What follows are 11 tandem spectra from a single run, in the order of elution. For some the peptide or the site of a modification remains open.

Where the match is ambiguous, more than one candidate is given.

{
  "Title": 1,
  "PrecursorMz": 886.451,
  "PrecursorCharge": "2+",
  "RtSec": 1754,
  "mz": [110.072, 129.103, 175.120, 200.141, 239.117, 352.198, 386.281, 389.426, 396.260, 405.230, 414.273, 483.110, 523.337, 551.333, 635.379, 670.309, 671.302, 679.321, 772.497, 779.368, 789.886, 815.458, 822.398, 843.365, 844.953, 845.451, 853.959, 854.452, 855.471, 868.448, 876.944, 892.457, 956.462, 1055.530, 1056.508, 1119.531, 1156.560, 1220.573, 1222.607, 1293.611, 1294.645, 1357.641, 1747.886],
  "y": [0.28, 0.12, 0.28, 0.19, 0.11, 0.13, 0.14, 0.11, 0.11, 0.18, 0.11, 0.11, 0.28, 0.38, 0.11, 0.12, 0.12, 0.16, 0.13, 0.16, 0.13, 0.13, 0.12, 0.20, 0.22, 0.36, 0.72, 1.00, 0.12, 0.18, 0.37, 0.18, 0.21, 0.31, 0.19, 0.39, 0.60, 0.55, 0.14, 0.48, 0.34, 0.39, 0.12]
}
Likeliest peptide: KATIHTYLATSDM[Oxidation]FR as its M+1 isotope (almost certain)
Calculated monoisotopic mass: 1769.8771 Da
Observed mass: 1770.887 Da (M+1 peak)
Assignments: 110.072 [immonium H] | 175.120 [y1] | 200.141 [b2] | 386.281 [a4] | 396.260 [b4-H2O] | 405.230 [y3-CH4SO] | 414.273 [b4] | 523.337 [a5] | 551.333 [b5] | 670.309 [y11-H2O^2] | 679.321 [y11^2] | 789.886 [b14-H2O^2] | 815.458 [b7] | 843.365 [y7] | 853.959 [parent-CH4SO^2] | 876.944 [parent-H2O^2] | 892.457 [y8-CH4SO] | 956.462 [y8] | 1055.530 [y9-CH4SO] | 1119.531 [y9] | 1220.573 [y10] | 1357.641 [y11]

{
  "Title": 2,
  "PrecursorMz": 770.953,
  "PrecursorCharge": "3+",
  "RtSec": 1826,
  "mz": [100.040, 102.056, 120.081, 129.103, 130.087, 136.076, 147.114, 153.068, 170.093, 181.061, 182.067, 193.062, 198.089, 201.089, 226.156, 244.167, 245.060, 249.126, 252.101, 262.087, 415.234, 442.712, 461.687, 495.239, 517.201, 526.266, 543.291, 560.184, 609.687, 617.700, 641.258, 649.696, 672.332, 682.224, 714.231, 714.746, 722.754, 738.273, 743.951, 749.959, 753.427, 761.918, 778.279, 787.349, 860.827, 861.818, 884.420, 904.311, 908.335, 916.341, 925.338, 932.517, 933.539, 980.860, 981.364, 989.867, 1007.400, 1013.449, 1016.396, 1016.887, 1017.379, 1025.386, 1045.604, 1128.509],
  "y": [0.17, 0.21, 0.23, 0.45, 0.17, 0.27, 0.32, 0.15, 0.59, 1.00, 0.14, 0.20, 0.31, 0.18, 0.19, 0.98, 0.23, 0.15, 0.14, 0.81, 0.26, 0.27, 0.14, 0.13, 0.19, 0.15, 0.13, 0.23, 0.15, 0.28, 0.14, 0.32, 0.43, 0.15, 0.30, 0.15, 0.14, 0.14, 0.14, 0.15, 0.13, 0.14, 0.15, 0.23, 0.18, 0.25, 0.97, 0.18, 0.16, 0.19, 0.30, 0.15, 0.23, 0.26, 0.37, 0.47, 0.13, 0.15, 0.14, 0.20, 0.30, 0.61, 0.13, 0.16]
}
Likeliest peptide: NM[Oxidation]AEEFEYDDEPDEQGNPK plus a potassium ion in place of a proton (+37.956 Da), site not determined (highly likely)
Observed mass: 2309.837 Da
Assignments: 102.056 [immonium E] | 120.081 [immonium F] | 129.103 [y1-H2O] | 130.087 [y1-NH3] | 136.076 [immonium Y] | 147.114 [y1] | 198.089 [b2-CH4SO] | 201.089 [int. AE] | 226.156 [y2-H2O] | 244.167 [y2] | 245.060 [b2-NH3] | 262.087 [b2] | 415.234 [y4] | 442.712 [y8^2] | 526.266 [y5-NH3] | 543.291 [y5] | 641.258 [int. PDEQGN] | 672.332 [y6] | 722.754 [y12^2] | 738.273 [b6] | 778.279 [y13-H2O^2] | 787.349 [y7] | 860.827 [y14^2] | 884.420 [y8] | 916.341 [y15-H2O^2] | 925.338 [y15^2] | 980.860 [y16-H2O^2] | 981.364 [y16-NH3^2] | 989.867 [y16^2] | 1013.449 [y9] | 1016.396 [y17-H2O^2] | 1016.887 [y17-NH3^2] | 1025.386 [y17^2]

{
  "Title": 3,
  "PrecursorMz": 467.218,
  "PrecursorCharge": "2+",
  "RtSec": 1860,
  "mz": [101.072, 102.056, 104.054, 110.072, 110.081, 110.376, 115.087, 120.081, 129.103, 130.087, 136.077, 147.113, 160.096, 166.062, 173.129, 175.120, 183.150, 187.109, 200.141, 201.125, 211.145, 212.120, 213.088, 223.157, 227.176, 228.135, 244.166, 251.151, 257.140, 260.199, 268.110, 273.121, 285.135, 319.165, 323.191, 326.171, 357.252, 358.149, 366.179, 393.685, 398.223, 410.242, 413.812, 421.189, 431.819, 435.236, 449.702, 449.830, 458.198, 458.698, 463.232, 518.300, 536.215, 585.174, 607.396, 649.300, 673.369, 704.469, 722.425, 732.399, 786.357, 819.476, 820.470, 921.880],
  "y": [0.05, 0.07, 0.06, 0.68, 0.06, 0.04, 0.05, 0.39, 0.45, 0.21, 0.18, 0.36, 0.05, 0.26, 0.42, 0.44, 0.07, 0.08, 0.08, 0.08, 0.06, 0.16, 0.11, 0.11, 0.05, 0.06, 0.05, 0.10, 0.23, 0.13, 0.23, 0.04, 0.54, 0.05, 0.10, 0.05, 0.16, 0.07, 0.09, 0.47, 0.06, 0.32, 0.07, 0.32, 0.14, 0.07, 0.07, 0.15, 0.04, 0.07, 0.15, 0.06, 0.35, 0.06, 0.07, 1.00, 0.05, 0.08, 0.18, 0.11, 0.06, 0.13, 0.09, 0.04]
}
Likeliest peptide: FHLDMDR (almost certain)
Calculated monoisotopic mass: 932.4174 Da
Observed mass: 932.421 Da
Assignments: 104.054 [immonium M] | 110.072 [immonium H] | 120.081 [immonium F] | 175.120 [y1] | 223.157 [int. HL-CO] | 251.151 [int. HL] | 257.140 [a2] | 273.121 [y2-NH3] | 285.135 [b2] | 366.179 [int. HLD] | 393.685 [y6^2] | 398.223 [b3] | 421.189 [y3] | 536.215 [y4] | 649.300 [y5] | 786.357 [y6]

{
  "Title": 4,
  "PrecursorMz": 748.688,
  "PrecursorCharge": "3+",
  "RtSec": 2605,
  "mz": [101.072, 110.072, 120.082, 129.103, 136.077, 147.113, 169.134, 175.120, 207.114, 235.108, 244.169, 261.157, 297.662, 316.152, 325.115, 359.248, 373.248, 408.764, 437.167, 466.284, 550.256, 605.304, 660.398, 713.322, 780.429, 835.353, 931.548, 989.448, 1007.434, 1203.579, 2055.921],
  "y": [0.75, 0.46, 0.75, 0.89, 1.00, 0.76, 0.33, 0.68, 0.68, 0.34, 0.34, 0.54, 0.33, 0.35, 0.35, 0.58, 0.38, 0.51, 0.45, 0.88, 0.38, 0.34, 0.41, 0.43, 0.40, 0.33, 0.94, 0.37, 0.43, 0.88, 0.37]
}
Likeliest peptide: YASDLYAQQPVESADGTWNK as its M+1 isotope (highly likely)
Calculated monoisotopic mass: 2242.0178 Da
Observed mass: 2243.042 Da (M+1 peak)
Assignments: 101.072 [immonium Q] | 129.103 [y1-H2O] | 136.077 [immonium Y] | 147.113 [y1] | 207.114 [a2] | 235.108 [b2] | 261.157 [y2] | 316.152 [int. SDL] | 437.167 [b4] | 550.256 [b5] | 605.304 [y5] | 713.322 [b6] | 989.448 [y9-H2O] | 1007.434 [y9] | 1203.579 [y11]

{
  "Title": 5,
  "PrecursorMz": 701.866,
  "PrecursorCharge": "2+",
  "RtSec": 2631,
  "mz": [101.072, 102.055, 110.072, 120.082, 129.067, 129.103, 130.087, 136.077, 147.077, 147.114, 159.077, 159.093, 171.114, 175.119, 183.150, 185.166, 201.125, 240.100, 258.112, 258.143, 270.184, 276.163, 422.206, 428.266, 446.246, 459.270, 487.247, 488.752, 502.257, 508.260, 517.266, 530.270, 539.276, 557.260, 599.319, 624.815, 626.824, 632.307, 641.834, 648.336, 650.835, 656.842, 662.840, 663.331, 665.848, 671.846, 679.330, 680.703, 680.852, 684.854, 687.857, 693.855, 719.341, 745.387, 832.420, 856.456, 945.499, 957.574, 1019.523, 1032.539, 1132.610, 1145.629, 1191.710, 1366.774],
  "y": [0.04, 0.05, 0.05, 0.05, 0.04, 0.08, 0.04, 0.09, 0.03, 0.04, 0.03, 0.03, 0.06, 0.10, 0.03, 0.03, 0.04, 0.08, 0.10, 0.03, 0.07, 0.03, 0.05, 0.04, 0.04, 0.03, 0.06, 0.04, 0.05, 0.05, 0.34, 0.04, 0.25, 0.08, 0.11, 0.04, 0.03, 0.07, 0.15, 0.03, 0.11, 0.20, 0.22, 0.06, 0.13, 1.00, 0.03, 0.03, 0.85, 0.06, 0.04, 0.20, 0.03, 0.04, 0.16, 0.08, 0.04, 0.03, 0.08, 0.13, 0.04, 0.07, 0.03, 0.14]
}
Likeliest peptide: EQISISLN[Deamidated]NVER (highly likely)
Calculated monoisotopic mass: 1401.7100 Da
Observed mass: 1401.717 Da
Assignments: 101.072 [immonium Q] | 102.055 [a1] | 175.119 [y1] | 240.100 [b2-H2O] | 258.112 [b2] | 508.260 [y9-NH3^2] | 517.266 [y4] | 632.307 [y5] | 745.387 [y6] | 832.420 [y7] | 945.499 [y8] | 1032.539 [y9] | 1145.629 [y10]

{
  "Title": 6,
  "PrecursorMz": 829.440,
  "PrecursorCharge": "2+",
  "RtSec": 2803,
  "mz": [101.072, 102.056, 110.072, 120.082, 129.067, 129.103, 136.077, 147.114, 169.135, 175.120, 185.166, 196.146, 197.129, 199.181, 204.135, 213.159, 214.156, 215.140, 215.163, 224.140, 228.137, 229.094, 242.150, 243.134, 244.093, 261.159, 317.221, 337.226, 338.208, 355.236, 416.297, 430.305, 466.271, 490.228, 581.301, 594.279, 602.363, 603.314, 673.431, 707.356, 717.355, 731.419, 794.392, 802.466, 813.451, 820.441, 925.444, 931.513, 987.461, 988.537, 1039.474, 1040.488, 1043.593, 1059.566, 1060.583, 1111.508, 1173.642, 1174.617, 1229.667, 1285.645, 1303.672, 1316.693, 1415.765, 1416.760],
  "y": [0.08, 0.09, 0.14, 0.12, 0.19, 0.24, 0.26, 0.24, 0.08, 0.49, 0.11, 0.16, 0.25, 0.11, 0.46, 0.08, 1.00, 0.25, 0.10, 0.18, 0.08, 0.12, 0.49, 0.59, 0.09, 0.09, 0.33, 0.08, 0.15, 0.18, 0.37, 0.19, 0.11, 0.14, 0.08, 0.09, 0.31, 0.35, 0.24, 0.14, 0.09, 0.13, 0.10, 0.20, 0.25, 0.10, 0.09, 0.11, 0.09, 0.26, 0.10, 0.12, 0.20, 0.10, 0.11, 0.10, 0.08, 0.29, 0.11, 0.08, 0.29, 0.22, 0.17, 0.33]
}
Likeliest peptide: LEVSGENVVEADLKR (highly likely)
Calculated monoisotopic mass: 1656.8683 Da
Observed mass: 1656.865 Da
Assignments: 102.056 [immonium E] | 175.120 [y1] | 215.140 [a2] | 243.134 [b2] | 416.297 [y3] | 602.363 [y5] | 731.419 [y6] | 813.451 [y7-NH3] | 820.441 [parent-H2O^2] | 1039.474 [b10-NH3] | 1043.593 [y9] | 1229.667 [y11] | 1316.693 [y12] | 1415.765 [y13]

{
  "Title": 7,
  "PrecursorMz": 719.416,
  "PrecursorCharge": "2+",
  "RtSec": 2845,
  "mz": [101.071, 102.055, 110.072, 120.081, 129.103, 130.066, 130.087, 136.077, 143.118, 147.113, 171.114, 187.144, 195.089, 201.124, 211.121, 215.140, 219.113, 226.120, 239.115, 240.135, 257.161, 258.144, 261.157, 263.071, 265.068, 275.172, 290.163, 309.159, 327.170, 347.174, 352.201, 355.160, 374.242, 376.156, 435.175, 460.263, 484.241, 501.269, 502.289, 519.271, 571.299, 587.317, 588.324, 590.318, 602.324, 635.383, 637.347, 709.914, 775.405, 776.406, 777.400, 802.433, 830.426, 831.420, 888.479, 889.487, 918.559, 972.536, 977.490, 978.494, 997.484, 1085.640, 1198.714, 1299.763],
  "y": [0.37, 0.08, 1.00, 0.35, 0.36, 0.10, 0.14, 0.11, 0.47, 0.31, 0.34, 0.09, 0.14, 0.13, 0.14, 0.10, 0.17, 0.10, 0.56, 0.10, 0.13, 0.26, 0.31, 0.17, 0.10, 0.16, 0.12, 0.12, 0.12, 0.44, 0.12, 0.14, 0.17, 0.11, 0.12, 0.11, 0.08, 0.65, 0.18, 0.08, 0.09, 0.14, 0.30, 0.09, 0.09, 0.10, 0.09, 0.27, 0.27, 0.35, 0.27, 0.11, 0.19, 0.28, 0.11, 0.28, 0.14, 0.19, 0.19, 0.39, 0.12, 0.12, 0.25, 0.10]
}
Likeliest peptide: HTLLGLSLTPEQK as its M+1 isotope (almost certain)
Calculated monoisotopic mass: 1435.8035 Da
Observed mass: 1436.817 Da (M+1 peak)
Assignments: 101.071 [immonium Q] | 102.055 [immonium E] | 110.072 [immonium H] | 129.103 [y1-H2O] | 130.087 [y1-NH3] | 147.113 [y1] | 211.121 [a2] | 239.115 [b2] | 257.161 [y2-H2O] | 258.144 [y2-NH3] | 275.172 [y2] | 352.201 [b3] | 355.160 [int. PEQ] | 484.241 [y4-NH3] | 501.269 [y4] | 602.324 [y5] | 635.383 [b6] | 637.347 [b12-NH3^2] | 709.914 [parent-H2O^2] | 802.433 [y7] | 972.536 [y9] | 1085.640 [y10] | 1198.714 [y11] | 1299.763 [y12]

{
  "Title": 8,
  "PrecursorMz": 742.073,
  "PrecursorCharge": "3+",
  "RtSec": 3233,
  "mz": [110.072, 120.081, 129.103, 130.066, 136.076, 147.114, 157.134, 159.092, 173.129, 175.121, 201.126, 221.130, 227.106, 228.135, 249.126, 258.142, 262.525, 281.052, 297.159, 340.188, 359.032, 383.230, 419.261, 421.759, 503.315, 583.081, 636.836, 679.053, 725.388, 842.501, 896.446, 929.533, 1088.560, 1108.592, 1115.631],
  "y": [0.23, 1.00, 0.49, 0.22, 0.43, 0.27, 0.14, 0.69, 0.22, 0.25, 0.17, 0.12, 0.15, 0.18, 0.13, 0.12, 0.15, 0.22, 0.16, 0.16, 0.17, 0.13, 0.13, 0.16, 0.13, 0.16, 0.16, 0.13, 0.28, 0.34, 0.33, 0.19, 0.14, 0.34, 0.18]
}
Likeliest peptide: LM[Oxidation]ALAHGADLVWSPEIIDKK as its M+1 isotope (highly likely)
Calculated monoisotopic mass: 2222.1769 Da
Observed mass: 2223.197 Da (M+1 peak)
Assignments: 110.072 [immonium H] | 129.103 [y1-H2O] | 147.114 [y1] | 159.092 [immonium W] | 340.188 [int. PEI] | 421.759 [y7^2] | 503.315 [y4] | 842.501 [y7] | 896.446 [b9] | 929.533 [y8] | 1108.592 [b11] | 1115.631 [y9]

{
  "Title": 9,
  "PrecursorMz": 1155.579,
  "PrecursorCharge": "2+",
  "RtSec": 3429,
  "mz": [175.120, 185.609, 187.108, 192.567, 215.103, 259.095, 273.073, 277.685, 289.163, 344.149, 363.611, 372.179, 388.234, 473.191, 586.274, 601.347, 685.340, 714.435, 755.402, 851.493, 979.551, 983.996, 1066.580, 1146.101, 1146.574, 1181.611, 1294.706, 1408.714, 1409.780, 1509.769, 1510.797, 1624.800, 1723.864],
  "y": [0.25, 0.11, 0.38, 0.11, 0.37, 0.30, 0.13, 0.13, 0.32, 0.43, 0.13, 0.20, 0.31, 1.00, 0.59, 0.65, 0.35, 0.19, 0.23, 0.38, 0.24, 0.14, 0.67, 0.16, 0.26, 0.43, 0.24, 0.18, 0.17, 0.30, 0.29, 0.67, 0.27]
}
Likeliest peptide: DVEELVDTNLDSGAHINVVNR as its M+1 isotope (almost certain)
Calculated monoisotopic mass: 2308.1295 Da
Observed mass: 2309.143 Da (M+1 peak)
Assignments: 175.120 [y1] | 187.108 [a2] | 215.103 [b2] | 259.095 [int. EE] | 289.163 [y2] | 344.149 [b3] | 372.179 [int. EEL] | 388.234 [y3] | 473.191 [b4] | 586.274 [b5] | 601.347 [y5] | 685.340 [b6] | 714.435 [y6] | 755.402 [y14^2] | 851.493 [y7] | 979.551 [y9] | 1066.580 [y10] | 1146.574 [parent-NH3^2] | 1181.611 [y11] | 1294.706 [y12] | 1408.714 [y13] | 1509.769 [y14] | 1624.800 [y15] | 1723.864 [y16]

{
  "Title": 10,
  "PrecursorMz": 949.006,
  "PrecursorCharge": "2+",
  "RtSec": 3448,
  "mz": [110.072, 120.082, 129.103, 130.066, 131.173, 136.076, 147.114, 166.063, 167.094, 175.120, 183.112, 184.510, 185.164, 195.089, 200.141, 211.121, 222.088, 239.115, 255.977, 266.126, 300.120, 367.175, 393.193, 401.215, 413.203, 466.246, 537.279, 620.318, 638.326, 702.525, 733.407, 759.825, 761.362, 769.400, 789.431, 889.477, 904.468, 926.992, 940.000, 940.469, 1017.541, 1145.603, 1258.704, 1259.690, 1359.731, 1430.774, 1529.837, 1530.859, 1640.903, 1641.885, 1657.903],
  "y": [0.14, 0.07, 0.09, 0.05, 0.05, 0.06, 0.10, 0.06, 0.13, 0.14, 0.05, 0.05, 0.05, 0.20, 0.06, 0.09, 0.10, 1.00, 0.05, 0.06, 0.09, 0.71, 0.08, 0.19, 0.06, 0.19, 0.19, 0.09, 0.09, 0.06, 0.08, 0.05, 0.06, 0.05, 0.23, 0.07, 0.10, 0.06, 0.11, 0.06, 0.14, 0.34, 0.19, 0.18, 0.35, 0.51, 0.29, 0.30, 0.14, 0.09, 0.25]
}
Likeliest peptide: THQVATIQLDFQLPER as its M+1 isotope (almost certain)
Calculated monoisotopic mass: 1894.9901 Da
Observed mass: 1895.997 Da (M+1 peak)
Assignments: 110.072 [immonium H] | 120.082 [immonium F] | 175.120 [y1] | 211.121 [a2] | 239.115 [b2] | 266.126 [int. HQ] | 367.175 [b3] | 401.215 [y3] | 466.246 [b4] | 537.279 [b5] | 620.318 [b6-H2O] | 638.326 [b6] | 733.407 [b7-H2O] | 789.431 [y6] | 889.477 [y15-NH3^2] | 904.468 [y7] | 940.000 [parent-NH3^2] | 1017.541 [y8] | 1145.603 [y9] | 1258.704 [y10] | 1359.731 [y11] | 1430.774 [y12] | 1529.837 [y13] | 1657.903 [y14]

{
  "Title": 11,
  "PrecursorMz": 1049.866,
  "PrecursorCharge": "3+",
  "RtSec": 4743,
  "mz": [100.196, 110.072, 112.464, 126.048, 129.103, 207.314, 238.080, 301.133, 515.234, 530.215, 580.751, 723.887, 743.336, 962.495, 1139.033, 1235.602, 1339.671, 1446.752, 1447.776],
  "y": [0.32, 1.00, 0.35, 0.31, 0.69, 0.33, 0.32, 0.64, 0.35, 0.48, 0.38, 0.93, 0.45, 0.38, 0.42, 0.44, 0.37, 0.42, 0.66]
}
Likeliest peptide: HYVDEVKEVIQIMDPEQEIALKEFDK as its M+2 isotope (less likely); or HYVDEVKEVIQ[Deamidated]IMDPEQEIALKEFDK as its M+1 isotope (less likely)
A deamidated peptide is hard to tell from a heavier isotope of the unmodified one.
Observed mass: 3146.576 Da (M+2 peak)
Assignments, taking the likeliest candidate: 110.072 [immonium H] | 129.103 [y1-H2O] | 301.133 [b2] | 515.234 [b4] | 723.887 [y12^2] | 743.336 [b6] | 1446.752 [y12]

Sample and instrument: Sample origin: Saccharomyces cerevisiae. Conditions of this sample: material: mitochondria; genotype: fmp40 deletion; method: Orbitrap Exploris 480, DDA positive mode. Digest: trypsin. Ions fragmented via HCD.